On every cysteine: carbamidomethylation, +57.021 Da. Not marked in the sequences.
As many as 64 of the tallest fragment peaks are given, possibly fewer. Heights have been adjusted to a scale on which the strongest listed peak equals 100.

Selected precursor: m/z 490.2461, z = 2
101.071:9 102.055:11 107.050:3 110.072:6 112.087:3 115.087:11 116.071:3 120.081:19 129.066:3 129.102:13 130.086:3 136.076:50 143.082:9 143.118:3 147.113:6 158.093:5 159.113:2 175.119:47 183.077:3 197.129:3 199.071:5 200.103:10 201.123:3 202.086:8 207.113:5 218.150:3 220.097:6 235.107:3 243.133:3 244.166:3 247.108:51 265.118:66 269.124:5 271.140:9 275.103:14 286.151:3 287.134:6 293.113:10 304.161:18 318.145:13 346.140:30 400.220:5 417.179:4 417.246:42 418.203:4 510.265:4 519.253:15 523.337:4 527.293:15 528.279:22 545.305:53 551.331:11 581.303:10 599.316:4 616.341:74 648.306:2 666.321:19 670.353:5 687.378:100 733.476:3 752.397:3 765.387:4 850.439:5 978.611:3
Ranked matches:
#1 EYAAQLER (firm)
Mods: none; Theoretical neutral mass: 978.4771 Da; Precursor error: +0.6 ppm; Matched intensity: 73%; Bonds covered: 7 of 7; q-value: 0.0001; Measured neutral mass: 978.478 Da; Stretches of unproven order: none
Peaks accounted for:
imm Q 101.071
a1 102.055
imm R-NH3 112.087
internal AA-CO 115.087
imm Y 136.076
internal AA 143.082
y1-NH3 158.093
y1 175.119
internal AQ 200.103
internal YA-CO 207.113
internal YA 235.107
internal LE 243.133
a2 265.118
internal AAQ 271.140
b2-H2O 275.103
y2-H2O 286.151
y2-NH3 287.134
b2 293.113
y2 304.161
b3-H2O 346.140
y3-NH3 400.220
b4-H2O 417.179
y3 417.246
y4-H2O 527.293
y4-NH3 528.279
y4 545.305
y5-NH3 599.316
y5 616.341
y6-NH3 670.353
y6 687.378
y7 850.439

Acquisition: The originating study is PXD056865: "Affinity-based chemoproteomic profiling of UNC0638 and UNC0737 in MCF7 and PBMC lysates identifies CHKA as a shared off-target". organism=Homo sapiens. The sample: strain: MCF7; material: whole cell lysate; extract: affinity pull-down on immobilised UNC0965 (biotinylated UNC0638). Digestion enzyme: trypsin. Instrument of acquisition: Q Exactive. Fragment m/z values are singly charged equivalents where a charge could be assigned, and as recorded otherwise.